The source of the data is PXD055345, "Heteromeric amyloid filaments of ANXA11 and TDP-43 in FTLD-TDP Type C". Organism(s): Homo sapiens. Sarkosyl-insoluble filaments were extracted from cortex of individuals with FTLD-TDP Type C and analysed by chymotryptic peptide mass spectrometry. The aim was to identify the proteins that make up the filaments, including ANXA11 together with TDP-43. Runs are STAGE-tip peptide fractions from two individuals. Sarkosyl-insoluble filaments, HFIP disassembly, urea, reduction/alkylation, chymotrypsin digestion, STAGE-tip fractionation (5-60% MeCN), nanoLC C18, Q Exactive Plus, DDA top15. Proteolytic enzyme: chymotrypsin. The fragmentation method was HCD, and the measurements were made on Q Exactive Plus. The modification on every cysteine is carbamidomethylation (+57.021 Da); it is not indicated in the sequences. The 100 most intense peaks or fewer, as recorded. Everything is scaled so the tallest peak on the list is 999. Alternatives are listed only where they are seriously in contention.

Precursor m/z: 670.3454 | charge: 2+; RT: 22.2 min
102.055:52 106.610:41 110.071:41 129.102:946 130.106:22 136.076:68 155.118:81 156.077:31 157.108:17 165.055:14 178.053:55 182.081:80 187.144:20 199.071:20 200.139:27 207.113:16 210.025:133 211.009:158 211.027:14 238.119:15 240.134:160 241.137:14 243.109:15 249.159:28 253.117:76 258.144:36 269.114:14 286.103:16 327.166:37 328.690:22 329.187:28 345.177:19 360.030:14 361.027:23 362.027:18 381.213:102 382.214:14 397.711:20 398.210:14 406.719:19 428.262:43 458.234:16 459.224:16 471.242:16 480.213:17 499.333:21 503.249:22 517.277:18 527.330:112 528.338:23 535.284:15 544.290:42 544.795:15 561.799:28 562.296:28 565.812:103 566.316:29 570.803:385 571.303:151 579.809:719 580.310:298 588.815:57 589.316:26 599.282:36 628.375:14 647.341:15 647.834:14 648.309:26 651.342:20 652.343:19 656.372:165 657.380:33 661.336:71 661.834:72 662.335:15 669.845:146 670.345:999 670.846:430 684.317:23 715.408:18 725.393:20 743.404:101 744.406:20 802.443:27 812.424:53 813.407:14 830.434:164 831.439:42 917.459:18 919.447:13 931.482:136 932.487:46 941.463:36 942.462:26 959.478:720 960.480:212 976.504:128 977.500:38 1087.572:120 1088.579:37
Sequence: RATVVESSEKAY
Estimated confidence: firm
Molecular formula: C57H94N16O21
Calculated monoisotopic mass: 1338.6779 Da
Precursor mass error: -1.3 ppm
Share of listed intensity explained: 70%
Cleavages seen: 8 of 11
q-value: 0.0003
Protein match: 14-3-3 protein gamma (YWHAG, P61981)
Fragment matches:
| m/z | ion |
|---|---|
| 670.345 | precursor 2+ |
| 959.478 | b9 |
| 579.809 | b11 2+ |
| 670.846 | precursor 2+ iso1 |
| 570.803 | b11-H2O 2+ |
| 580.310 | b11 2+ iso1 |
| 960.480 | b9 iso1 |
| 656.372 | b6 |
| 830.434 | b8 |
| 240.134 | EK-H2O internal |
| 571.303 | b11-H2O 2+ iso1 |
| 931.482 | a9 |
| 1087.572 | b10 |
| 527.330 | b5 |
| 381.213 | y3 |
| 743.404 | b7 |
| 182.081 | y1 |
| 253.117 | y2 |
| 661.834 | precursor-NH3 2+ |
| 661.336 | precursor-H2O 2+ |
| 136.076 | imm. Y |
| 812.424 | b8-H2O |
| 102.055 | imm. E |
| 932.487 | a9 iso1 |
| 428.262 | b4 |
| 831.439 | b8 iso1 |
| 544.290 | b10 2+ |
| 1088.579 | b10 iso1 |
| 327.166 | SEK-H2O internal |
| 941.463 | b9-H2O |
| 258.144 | EK internal |
| 657.380 | b6 iso1 |
| 802.443 | a8 |
| 200.139 | KA internal |
| 942.462 | b9-H2O iso1 |
| 528.338 | b5 iso1 |
| 684.317 | y6 |
| 328.690 | b6 2+ |
| 499.333 | a5 |
| 725.393 | b7-H2O |
| 744.406 | b7 iso1 |
| 406.719 | b8-H2O 2+ |
| 345.177 | SEK internal |
| 715.408 | a7 |
| 471.242 | b9-H2O 2+ |
| 544.795 | b10 2+ iso1 |
| 535.284 | b10-H2O 2+ |
| 662.335 | precursor-NH3 2+ iso1 |
| 813.407 | b8-NH3 |
| 241.137 | EK-H2O internal iso1 |
| 382.214 | y3 iso1 |
| 628.375 | a6 |